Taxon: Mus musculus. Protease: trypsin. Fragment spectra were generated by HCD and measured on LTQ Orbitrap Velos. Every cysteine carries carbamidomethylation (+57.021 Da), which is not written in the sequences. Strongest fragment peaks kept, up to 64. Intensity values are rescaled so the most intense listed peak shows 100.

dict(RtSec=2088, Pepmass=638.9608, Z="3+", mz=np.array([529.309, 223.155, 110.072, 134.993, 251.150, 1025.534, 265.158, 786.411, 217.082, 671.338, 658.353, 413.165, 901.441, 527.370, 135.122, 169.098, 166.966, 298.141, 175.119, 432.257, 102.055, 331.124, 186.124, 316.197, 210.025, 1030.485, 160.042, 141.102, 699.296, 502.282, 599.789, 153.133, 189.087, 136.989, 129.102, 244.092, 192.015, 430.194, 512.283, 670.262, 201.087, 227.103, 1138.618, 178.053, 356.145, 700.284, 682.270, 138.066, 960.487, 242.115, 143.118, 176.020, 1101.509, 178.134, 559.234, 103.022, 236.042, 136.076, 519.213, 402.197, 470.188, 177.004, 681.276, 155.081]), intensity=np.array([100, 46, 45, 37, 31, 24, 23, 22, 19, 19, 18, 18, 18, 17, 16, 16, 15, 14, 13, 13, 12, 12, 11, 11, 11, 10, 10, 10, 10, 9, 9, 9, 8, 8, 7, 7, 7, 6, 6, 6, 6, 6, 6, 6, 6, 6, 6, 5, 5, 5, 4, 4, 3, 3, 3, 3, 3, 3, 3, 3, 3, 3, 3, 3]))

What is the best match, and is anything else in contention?
SENVEGTPAEDGAEPGSLR
Certainty: firm

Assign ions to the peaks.
102.055: E immonium
175.119: y1
189.087: a2
217.082: b2
242.115: int. PGS
244.092: int. DGA
265.158: y5++
298.141: int. PAE
331.124: b3
402.197: a4
413.165: b4-NH3
430.194: b4
432.257: y4
470.188: int. PAEDG
512.283: y5-NH3
529.309: y5
559.234: b5
599.789: y12++
658.353: y6
699.296: b7-H2O
700.284: b7-NH3
786.411: y8
901.441: y9
1030.485: y10
1101.509: y11

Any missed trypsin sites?
None were missed.

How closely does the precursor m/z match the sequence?
The expected m/z is 638.9607, making the error +0.2 ppm.